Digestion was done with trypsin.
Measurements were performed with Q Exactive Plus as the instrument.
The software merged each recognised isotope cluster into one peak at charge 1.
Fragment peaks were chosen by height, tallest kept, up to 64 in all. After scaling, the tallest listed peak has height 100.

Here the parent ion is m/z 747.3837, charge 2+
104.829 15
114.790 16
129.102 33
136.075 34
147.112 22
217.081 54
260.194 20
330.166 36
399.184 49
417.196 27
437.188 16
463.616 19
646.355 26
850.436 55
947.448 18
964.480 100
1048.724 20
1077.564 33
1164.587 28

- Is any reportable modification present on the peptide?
  The answer is no.

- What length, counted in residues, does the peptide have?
  14 residues.

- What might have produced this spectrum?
  1. SELSINGFSGNQIK (confident)

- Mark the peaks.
  m/z 129.102: y1-H2O+
m/z 147.112: y1+
m/z 217.081: b2+
m/z 260.194: y2+
m/z 330.166: b3+
m/z 399.184: b4-H2O+
m/z 417.196: b4+
m/z 646.355: y6+
m/z 850.436: y8+
m/z 947.448: y9-NH3+
m/z 964.480: y9+
m/z 1077.564: y10+
m/z 1164.587: y11+

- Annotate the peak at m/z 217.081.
  m/z 217.081 is assigned as b2+, that is, the first 2 residues (SE), charge 1+.